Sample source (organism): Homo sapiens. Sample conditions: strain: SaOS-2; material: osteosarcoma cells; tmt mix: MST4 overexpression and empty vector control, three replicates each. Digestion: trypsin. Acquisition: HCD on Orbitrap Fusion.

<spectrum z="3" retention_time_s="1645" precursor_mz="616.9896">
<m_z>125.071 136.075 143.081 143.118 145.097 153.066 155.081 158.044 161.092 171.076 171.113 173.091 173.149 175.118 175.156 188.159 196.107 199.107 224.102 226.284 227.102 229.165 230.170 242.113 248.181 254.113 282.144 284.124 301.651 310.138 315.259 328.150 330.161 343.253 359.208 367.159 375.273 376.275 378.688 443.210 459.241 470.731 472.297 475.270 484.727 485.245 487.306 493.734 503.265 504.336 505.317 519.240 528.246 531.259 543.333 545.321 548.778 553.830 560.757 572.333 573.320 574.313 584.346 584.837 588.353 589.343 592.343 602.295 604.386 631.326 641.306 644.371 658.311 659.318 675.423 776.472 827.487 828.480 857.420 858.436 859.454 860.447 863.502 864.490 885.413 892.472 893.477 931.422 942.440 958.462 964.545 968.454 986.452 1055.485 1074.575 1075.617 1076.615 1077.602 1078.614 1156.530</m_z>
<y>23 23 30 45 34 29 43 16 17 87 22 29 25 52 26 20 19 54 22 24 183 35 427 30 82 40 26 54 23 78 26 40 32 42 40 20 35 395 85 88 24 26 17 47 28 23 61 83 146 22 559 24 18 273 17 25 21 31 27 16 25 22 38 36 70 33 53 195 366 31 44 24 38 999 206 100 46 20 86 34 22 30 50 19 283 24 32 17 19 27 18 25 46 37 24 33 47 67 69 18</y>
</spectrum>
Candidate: [TMT6plex]-EGDAGPETSTAVEK[TMT6plex]
Estimated confidence: 0.99
Alternatives: none close
Calculated mass: 1847.9518 Da
Share of listed intensity explained: 69%
Cleavages seen: 11 of 13
Taxon: Homo sapiens
Order not shown by the fragments: G2-D3, P6-E7
Fragment ions: 143.12 internal-AV-CO, 145.10 internal-TA-CO, 155.08 internal-GP, 171.11 internal-AV, 173.09 internal-TA, 199.11 internal-PE-CO, 227.10 internal-PE, 230.17 whole tag, 284.12 internal-GPE, 310.14 internal-PET-H2O, 328.15 internal-PET, 359.21 b_1, 376.28 y_1, 487.31 y_2-H2O, 503.27 a_3, 505.32 y_2, 531.26 b_3, 602.30 b_4, 604.39 y_3, 631.33 a_5, 641.31 b_5-H2O, 659.32 b_5, 675.42 y_4, 776.47 y_5, 857.42 a_7, 863.50 y_6, 885.41 b_7, 958.46 a_8, 964.55 y_7, 968.45 b_8-H2O, 986.45 b_8, 1055.49 b_9-H2O, 1156.53 b_10-H2O